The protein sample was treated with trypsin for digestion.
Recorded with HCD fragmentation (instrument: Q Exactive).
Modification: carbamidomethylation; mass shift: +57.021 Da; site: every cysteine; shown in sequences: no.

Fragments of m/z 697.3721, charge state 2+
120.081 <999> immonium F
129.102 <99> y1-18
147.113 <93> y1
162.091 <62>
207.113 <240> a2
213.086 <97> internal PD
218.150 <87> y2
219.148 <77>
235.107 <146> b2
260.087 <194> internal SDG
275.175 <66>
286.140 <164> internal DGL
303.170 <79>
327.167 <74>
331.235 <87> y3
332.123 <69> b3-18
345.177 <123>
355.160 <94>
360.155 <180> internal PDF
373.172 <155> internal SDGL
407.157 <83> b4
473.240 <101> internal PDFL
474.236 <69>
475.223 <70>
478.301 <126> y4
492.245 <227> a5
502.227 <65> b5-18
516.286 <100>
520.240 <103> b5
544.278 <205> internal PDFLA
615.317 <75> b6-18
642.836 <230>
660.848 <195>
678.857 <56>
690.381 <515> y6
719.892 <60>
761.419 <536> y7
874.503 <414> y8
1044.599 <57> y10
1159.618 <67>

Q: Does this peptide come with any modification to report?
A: No, none.

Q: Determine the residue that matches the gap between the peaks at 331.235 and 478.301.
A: gap=147.066; residue=phenylalanine (F); residue mass=147.068

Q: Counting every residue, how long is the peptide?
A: 13 residues in total.

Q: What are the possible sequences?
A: FSDGLIAPDFLAK (99%)

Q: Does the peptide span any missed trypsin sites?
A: None present.